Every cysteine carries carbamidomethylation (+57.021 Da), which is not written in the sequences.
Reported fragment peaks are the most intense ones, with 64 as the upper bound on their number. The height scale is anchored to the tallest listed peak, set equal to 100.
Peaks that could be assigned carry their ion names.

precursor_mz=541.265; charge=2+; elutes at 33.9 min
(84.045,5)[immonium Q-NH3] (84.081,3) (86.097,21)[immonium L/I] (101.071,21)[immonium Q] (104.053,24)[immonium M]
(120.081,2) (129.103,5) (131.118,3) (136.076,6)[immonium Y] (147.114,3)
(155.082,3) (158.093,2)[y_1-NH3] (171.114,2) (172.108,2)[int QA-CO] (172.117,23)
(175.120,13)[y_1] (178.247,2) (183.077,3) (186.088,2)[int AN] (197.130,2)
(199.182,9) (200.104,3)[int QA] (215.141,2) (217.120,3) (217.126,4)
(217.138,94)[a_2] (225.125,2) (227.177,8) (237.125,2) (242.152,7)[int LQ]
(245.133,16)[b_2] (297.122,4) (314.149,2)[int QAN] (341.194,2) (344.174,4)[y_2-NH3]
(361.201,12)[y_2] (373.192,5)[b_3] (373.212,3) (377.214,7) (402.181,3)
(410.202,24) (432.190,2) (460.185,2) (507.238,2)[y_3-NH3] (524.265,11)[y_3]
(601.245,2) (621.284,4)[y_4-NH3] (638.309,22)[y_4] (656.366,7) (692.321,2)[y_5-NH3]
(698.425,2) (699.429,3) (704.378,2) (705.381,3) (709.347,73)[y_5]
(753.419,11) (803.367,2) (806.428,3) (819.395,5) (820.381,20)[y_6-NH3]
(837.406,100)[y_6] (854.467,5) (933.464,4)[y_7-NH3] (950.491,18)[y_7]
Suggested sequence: MLQANYWR
Certainty: 0.99
Modified residues: none; Calculated monoisotopic mass: 1080.5175 Da; Backbone bonds with an ion: 7 of 7; Observed mass: 1080.515 Da; Stretches of unproven order: none
Likely interfering peptide: LLTPPSVPEK, 2+, precursor 540.82. Ions: y_1 147.114, b_2 227.177, y_3 373.212, y_6 656.366, y_7 753.419, y_8 854.467

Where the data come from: This sample is of Prevotella intermedia ATCC 25611 = DSM 20706 origin. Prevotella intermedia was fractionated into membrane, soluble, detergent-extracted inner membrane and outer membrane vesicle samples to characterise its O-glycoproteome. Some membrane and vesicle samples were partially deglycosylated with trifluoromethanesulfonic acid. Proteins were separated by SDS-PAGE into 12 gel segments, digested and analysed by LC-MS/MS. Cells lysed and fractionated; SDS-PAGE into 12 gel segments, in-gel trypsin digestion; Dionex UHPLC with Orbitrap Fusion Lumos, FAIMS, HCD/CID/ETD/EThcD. Recorded for this sample: strain: ATCC 25611. Peptides were produced with trypsin as the protease. The experiment used Orbitrap Fusion Lumos as its mass spectrometer.